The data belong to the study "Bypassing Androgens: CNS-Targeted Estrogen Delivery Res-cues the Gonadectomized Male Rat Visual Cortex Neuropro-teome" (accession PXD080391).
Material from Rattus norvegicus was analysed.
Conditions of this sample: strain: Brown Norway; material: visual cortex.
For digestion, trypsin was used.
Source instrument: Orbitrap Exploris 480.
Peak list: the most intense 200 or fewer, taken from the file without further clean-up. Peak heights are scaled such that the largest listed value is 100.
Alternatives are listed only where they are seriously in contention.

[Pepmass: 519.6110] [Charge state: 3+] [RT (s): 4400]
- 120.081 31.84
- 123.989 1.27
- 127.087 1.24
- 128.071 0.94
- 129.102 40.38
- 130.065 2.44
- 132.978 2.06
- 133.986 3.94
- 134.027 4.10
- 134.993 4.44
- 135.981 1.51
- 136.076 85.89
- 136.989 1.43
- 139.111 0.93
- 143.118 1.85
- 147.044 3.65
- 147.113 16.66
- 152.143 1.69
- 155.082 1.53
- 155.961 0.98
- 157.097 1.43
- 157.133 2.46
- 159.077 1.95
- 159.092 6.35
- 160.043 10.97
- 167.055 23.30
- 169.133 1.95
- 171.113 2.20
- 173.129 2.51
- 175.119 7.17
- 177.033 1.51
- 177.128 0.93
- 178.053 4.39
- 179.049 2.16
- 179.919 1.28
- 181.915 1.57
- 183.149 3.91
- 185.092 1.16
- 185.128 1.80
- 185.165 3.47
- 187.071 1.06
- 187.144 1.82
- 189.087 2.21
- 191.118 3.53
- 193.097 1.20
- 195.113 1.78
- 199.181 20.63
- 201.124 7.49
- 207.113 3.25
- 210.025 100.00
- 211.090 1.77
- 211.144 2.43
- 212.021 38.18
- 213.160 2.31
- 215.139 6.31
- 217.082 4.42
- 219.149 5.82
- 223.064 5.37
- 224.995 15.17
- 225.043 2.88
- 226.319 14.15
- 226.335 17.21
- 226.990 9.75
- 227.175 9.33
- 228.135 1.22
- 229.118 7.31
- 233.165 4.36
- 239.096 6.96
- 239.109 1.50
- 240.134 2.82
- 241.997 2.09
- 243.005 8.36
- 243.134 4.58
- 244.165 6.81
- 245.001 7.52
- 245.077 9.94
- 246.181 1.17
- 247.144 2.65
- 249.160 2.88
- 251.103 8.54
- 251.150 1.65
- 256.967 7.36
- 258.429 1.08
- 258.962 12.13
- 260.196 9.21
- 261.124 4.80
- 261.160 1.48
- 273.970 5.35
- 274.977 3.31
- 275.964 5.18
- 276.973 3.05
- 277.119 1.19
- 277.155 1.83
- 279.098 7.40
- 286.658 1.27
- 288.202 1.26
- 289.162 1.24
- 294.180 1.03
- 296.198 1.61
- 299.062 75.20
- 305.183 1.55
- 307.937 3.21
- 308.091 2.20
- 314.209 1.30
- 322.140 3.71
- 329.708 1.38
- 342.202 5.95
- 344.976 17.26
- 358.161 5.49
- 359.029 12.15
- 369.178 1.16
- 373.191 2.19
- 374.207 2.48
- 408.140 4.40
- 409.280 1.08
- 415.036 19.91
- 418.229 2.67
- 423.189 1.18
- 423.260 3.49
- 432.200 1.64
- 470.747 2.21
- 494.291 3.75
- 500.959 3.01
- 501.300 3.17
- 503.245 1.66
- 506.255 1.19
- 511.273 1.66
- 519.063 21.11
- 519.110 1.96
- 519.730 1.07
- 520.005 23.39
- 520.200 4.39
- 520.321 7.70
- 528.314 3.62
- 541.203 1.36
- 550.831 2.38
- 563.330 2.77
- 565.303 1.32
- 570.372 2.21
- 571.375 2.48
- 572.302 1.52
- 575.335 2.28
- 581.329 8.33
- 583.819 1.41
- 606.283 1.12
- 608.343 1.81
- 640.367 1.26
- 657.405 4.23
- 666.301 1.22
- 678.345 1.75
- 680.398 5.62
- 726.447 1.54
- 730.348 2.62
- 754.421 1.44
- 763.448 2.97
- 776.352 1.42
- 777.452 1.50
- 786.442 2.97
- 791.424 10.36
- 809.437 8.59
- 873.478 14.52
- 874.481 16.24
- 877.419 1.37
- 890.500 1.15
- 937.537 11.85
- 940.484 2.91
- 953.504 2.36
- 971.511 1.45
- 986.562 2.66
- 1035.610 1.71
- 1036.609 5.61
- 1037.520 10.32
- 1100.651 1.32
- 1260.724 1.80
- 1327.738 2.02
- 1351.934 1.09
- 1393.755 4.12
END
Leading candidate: YDEIVKEVSAYIK
Conf.: confident
PTMs: none
Monoisotopic mass: 1555.8134 Da
Precursor error: -1.4 ppm
Explained intensity: 22%
Bond coverage: 11 of 12
Order taken from the database: S9-A10
Peak assignments: 129.102 y1-H2O, 136.076 imm(Y), 147.113 y1, 251.103 a2, 260.196 y2, 279.098 b2, 322.140 SAY internal, 342.202 EIV internal, 358.161 DEI internal, 408.140 b3, 423.260 y3, 581.329 y5, 680.398 y6, 791.424 y7-H2O, 809.437 y7, 937.537 y8, 1036.609 y9, 1260.724 y11-H2O, 1393.755 y12